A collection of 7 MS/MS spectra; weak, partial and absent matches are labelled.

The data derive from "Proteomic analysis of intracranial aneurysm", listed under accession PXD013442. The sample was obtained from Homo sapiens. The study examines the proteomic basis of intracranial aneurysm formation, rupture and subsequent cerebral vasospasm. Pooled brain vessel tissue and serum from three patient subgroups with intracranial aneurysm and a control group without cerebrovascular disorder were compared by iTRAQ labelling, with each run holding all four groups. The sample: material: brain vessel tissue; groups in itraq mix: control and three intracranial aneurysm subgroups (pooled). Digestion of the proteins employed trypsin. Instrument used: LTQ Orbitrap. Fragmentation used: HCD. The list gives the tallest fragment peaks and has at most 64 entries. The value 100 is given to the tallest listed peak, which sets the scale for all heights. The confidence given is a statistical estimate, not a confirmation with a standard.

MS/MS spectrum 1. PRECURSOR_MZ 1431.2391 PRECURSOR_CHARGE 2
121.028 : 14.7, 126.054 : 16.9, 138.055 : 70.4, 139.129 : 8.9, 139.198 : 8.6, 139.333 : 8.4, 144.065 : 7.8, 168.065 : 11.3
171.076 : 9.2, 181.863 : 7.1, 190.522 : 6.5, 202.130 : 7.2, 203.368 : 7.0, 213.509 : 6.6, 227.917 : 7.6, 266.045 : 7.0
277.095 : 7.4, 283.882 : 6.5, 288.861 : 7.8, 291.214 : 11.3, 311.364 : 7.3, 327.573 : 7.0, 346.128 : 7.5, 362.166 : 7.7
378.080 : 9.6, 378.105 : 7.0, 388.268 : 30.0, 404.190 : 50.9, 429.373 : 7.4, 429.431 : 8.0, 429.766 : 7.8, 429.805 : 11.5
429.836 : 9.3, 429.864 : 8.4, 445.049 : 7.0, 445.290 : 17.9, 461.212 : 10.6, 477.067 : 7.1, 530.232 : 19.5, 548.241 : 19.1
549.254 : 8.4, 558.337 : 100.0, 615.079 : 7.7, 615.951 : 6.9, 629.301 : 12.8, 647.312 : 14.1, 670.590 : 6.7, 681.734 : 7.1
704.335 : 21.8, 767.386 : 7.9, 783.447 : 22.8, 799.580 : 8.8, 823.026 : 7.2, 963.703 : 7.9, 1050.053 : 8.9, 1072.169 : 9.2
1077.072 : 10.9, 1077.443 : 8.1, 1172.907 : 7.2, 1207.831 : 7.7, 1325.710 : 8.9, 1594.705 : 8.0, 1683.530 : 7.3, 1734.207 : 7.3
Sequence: [+144.1021]-GSDGSVGPVGPAGPIGSAGPP[+15.9949]GFPGAP[+15.9949]GPK[+144.1021] 35%
Ion assignments: 171.076 (int. P[+15.9949]G) | 202.130 (b1) | 291.214 (y1) | 388.268 (y2) | 404.190 (b3) | 445.290 (y3) | 461.212 (b4) | 530.232 (b5-H2O) | 548.241 (b5) | 558.337 (y4) | 629.301 (b6-H2O) | 647.312 (b6) | 704.335 (b7) | 783.447 (y7) | 1325.710 (y13)

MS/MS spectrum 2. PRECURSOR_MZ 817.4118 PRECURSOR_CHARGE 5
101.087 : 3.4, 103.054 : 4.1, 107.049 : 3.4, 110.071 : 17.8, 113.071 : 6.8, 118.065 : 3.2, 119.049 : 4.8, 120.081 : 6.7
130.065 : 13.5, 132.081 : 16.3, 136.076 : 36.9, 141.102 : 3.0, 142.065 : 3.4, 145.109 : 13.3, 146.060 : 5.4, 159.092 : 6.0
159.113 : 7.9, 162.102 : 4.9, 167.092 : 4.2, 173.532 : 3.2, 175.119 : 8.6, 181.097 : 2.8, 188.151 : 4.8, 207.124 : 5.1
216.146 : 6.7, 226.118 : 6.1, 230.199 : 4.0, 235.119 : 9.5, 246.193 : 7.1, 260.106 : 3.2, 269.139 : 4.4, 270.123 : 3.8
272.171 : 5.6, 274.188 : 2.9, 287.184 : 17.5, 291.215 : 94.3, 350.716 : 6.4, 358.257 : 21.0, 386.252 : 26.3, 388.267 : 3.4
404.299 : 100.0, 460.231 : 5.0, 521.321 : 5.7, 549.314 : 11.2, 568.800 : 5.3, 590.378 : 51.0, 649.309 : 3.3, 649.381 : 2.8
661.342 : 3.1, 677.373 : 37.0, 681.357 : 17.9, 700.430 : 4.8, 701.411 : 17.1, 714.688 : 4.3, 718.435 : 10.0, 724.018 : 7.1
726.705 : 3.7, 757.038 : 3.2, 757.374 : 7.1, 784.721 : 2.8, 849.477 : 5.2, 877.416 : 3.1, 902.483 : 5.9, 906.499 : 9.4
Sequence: [+144.1021]-AAVYQPQPHPQPPPYGHC[+57.0215]VTDSGVVYSVGMQWLK[+144.1021] selected as M+1 90%
PTMs: an iTRAQ 4-plex tag on the N-terminus, carbamidomethylation on C18 and an iTRAQ 4-plex tag on K34
Monoisotopic mass: 4081.0222 Da
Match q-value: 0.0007
Ion assignments: 110.071 (immonium H) | 136.076 (immonium Y) | 145.109 (intact tag) | 159.092 (immonium W) | 188.151 (a1) | 207.124 (int. PH-CO) | 216.146 (b1) | 226.118 (int. QP) | 235.119 (int. PH) | 260.106 (int. C[+57.0215]V) | 274.188 (y1-NH3) | 287.184 (b2) | 291.215 (y1) | 358.257 (a3) | 386.252 (b3) | 404.299 (y2) | 460.231 (int. PQPH) | 521.321 (a4) | 549.314 (b4) | 568.800 (b9++) | 590.378 (y3) | 649.309 (int. PPPYGH) | 649.381 (a5) | 677.373 (b5) | 681.357 (b11++) | 700.430 (y4-H2O) | 701.411 (y4-NH3) | 718.435 (y4) | 724.018 (b18+++) | 757.038 (b19+++) | 757.374 (b19+++ M+1) | 849.477 (y5) | 902.483 (b7) | 906.499 (y6)

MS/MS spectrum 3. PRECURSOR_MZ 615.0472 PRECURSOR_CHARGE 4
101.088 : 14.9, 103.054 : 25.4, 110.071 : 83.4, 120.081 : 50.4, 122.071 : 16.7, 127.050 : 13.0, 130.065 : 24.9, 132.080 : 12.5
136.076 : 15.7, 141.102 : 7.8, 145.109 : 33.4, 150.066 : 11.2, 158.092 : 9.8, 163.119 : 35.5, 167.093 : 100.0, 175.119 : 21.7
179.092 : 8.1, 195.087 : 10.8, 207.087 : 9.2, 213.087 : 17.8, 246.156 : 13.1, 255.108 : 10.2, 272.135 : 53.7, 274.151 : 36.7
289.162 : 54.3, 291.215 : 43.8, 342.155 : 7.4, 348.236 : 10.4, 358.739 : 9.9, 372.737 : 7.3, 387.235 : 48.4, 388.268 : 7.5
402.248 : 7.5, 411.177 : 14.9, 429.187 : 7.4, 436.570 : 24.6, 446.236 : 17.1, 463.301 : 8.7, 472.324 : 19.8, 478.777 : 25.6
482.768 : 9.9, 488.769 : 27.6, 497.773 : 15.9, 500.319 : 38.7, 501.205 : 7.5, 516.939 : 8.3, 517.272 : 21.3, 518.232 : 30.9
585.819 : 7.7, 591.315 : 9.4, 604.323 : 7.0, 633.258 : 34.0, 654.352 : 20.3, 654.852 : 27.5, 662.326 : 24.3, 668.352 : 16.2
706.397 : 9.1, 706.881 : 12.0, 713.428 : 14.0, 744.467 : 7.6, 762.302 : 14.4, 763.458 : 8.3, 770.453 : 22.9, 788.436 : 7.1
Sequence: [+144.1021]-EIINVGHSFH[+57.0215]VNFEDNDNR 40% or [+144.1021]-EIINVGH[+57.0215]SFHVNFEDNDNR 35%
These differ only in where the modification sits.
Ion assignments (top candidate): 110.071 (immonium H) | 120.081 (immonium F) | 145.109 (intact tag) | 158.092 (y1-NH3) | 167.093 (int. GH-CO) | 175.119 (y1) | 195.087 (int. GH) | 246.156 (a1) | 272.135 (y2-NH3) | 274.151 (b1) | 289.162 (y2) | 342.155 (int. FH[+57.0215]) | 387.235 (b2) | 411.177 (int. SFH[+57.0215]-H2O) | 429.187 (int. SFH[+57.0215]) | 472.324 (a3) | 488.769 (b8-H2O++) | 497.773 (b8++) | 500.319 (b3) | 501.205 (y4-NH3) | 516.939 (b12+++) | 518.232 (y4) | 633.258 (y5) | 668.352 (b10++) | 713.428 (b5) | 762.302 (y6) | 770.453 (b6)

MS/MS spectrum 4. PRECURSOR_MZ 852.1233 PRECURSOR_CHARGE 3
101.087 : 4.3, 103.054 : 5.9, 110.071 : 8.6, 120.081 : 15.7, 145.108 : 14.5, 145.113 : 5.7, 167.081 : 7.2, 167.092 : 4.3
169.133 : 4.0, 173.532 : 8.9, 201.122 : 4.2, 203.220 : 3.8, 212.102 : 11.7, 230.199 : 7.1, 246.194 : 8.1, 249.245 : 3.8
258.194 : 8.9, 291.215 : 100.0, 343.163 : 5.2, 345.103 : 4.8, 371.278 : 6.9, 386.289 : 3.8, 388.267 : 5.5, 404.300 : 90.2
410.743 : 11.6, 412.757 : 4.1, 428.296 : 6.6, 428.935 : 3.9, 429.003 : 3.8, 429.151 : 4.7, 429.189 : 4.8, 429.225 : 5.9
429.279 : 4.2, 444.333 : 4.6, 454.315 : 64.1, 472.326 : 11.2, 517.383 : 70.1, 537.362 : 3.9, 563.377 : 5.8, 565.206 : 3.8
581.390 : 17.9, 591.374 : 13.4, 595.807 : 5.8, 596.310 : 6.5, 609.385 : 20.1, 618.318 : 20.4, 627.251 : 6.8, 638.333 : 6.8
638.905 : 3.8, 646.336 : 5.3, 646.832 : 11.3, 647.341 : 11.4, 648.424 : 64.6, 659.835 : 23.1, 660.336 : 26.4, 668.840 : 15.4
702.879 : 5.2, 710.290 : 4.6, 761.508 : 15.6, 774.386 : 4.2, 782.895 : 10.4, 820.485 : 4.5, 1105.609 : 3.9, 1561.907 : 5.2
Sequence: [+144.1021]-IITHPNFN[-17.0265]GNTLDNDIMLIK[+144.1021] 35% or [+144.1021]-IITHPNFNGN[-17.0265]TLDNDIMLIK[+144.1021] 35%
These differ only in where the modification sits.
Ion assignments (top candidate): 110.071 (immonium H) | 120.081 (immonium F) | 145.108 (intact tag) | 212.102 (int. PN) | 230.199 (a1) | 258.194 (b1) | 291.215 (y1) | 343.163 (int. LDN) | 345.103 (int. DND) | 371.278 (b2) | 386.289 (y2-H2O) | 404.300 (y2) | 410.743 (b6++) | 444.333 (a3) | 454.315 (b3-H2O) | 472.326 (b3) | 517.383 (y3) | 581.390 (a4) | 591.374 (b4-H2O) | 609.385 (b4) | 618.318 (b10++) | 627.251 (int. PNFN[-17.0265]GN) | 648.424 (y4) | 659.835 (b11-H2O++) | 660.336 (b11-NH3++) | 668.840 (b11++) | 761.508 (y5) | 774.386 (b13-NH3++) | 782.895 (b13++) | 820.485 (b6) | 1105.609 (y8)

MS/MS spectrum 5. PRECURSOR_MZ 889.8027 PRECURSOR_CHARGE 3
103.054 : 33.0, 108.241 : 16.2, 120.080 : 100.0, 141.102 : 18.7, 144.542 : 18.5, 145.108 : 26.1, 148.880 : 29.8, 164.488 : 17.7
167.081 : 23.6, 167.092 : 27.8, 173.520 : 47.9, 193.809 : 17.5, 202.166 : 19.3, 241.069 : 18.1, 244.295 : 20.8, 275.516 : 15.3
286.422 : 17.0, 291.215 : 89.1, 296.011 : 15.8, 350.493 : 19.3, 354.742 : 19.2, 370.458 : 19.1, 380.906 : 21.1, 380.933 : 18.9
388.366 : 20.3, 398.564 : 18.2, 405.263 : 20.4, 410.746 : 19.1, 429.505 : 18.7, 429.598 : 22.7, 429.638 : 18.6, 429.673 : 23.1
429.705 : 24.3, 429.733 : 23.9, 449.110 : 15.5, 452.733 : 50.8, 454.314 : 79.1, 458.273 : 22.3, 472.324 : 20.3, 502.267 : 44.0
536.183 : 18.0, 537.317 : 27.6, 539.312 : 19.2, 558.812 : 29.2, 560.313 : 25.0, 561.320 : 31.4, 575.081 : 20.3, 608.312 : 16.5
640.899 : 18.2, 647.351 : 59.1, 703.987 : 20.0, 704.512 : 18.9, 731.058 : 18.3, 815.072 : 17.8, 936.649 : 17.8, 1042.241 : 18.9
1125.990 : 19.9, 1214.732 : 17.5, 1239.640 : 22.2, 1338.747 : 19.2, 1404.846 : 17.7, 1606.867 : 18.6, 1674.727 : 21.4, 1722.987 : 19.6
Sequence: [+144.1021]-DK[+144.1021]DQEVLLQTFLDDASPGDK[+144.1021] selected as M+1 60%
Ion assignments: 120.080 (immonium F) | 145.108 (intact tag) | 291.215 (y1) | 452.733 (b5++) | 502.267 (b6++) | 558.812 (b7++) | 560.313 (y4) | 561.320 (y4 M+1) | 647.351 (b3)

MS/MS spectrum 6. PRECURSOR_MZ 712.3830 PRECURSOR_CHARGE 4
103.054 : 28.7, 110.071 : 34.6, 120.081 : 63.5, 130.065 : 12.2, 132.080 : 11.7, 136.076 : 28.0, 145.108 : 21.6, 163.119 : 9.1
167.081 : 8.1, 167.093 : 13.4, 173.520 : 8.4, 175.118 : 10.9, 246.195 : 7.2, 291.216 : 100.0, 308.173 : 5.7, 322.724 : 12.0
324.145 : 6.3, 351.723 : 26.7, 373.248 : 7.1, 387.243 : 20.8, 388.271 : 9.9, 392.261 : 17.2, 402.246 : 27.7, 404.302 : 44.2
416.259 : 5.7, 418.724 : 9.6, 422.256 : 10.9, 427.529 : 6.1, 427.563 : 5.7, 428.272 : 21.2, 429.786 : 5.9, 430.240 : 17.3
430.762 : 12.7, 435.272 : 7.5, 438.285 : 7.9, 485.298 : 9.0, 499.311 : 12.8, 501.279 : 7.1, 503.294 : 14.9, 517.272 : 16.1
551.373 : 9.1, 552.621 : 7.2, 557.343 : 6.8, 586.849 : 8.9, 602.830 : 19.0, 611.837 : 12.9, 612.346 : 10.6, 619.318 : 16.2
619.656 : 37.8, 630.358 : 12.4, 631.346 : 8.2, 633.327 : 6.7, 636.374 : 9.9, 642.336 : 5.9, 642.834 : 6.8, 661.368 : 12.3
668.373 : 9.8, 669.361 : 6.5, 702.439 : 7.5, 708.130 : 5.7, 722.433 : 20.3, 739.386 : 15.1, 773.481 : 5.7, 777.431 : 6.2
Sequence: [+144.1021]-K[+144.1021]INESTQN[+0.9840]WHQLENIGNFIK[+144.1021] 80% or [+144.1021]-K[+144.1021]INESTQ[+0.9840]NWHQLENIGNFIK[+144.1021] 10%
These differ only in where the modification sits.
Ion assignments (top candidate): 110.071 (immonium H) | 120.081 (immonium F) | 291.216 (y1) | 322.724 (b3++) | 387.243 (b4++) | 404.302 (y2) | 430.762 (b5++) | 551.373 (y3) | 552.621 (b11+++) | 602.830 (b8++) | 633.327 (b13+++) | 708.130 (precursor-NH3++++) | 722.433 (y5) | 773.481 (b4)

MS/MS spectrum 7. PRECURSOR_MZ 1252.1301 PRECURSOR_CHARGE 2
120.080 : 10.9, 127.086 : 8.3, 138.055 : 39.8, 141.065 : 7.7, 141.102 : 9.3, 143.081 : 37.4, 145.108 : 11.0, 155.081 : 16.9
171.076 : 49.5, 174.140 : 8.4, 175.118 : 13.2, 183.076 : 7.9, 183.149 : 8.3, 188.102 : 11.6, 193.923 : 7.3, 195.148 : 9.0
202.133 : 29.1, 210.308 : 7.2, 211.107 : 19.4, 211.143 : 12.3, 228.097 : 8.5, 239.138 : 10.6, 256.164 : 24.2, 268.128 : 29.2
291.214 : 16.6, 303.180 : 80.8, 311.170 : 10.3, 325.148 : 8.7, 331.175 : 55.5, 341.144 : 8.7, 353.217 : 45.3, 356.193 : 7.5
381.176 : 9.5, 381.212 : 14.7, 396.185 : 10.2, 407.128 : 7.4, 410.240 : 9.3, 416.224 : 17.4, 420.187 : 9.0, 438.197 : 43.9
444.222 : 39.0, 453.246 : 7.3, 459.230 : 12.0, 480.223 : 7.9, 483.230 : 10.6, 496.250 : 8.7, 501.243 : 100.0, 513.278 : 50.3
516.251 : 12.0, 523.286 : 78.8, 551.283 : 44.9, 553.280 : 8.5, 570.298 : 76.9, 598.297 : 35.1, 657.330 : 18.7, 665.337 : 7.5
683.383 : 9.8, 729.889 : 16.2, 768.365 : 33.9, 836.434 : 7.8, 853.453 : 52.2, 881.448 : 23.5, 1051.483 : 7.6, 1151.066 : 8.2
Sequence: [+144.1021]-GEP[+15.9949]GPP[+15.9949]GLP[+15.9949]GSVGSP[+15.9949]GVP[+15.9949]GIGPP[+15.9949]GAR 75%
Ion assignments: 127.086 (int. GP-CO) | 143.081 (int. P[+15.9949]G-CO) | 145.108 (intact tag) | 155.081 (int. GP) | 171.076 (int. P[+15.9949]G) | 175.118 (y1) | 202.133 (b1) | 211.107 (int. PP[+15.9949]) | 268.128 (int. P[+15.9949]GP) | 303.180 (y3) | 325.148 (int. GPP[+15.9949]G) | 331.175 (b2) | 381.176 (int. P[+15.9949]GPP[+15.9949]) | 381.212 (int. PP[+15.9949]GL) | 416.224 (y4) | 438.197 (int. P[+15.9949]GPP[+15.9949]G) | 444.222 (b3) | 483.230 (b4-H2O) | 496.250 (y5-NH3) | 501.243 (b4) | 513.278 (y5) | 551.283 (int. P[+15.9949]GPP[+15.9949]GL) | 553.280 (y6-NH3) | 570.298 (y6) | 598.297 (b5) | 683.383 (y7) | 768.365 (b7) | 836.434 (y9-NH3) | 853.453 (y9) | 881.448 (b8)